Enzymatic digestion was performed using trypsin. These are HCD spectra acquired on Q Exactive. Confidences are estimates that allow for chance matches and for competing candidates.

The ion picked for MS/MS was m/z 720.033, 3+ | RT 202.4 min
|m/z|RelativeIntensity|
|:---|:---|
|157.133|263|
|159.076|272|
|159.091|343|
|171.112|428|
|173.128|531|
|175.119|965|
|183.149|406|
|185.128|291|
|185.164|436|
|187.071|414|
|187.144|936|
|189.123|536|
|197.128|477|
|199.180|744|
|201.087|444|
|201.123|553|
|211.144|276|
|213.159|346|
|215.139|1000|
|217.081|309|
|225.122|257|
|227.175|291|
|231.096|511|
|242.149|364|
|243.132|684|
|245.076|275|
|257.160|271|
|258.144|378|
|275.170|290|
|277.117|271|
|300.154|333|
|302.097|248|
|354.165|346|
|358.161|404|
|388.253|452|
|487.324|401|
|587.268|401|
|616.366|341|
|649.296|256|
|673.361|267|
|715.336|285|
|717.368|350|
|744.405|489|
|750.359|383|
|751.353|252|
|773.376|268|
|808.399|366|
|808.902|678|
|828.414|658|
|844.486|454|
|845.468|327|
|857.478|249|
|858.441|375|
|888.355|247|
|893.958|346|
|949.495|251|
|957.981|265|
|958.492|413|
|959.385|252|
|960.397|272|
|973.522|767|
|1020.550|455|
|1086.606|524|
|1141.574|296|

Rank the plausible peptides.
TEAEGVGEDAIIEDLEVLQK (prob. 99%)

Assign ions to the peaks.
231.096 (b(2)) | 257.160 (y(2)-H2O) | 258.144 (y(2)-NH3) | 275.170 (y(2)) | 388.253 (y(3)) | 487.324 (y(4)) | 587.268 (b(6)) | 616.366 (y(5)) | 844.486 (y(7)) | 888.355 (b(9)) | 959.385 (b(10)) | 960.397 (b(10)+i) | 973.522 (y(8)) | 1086.606 (y(9))

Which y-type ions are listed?
y2, y3, y4, y5, y7, y8 and y9.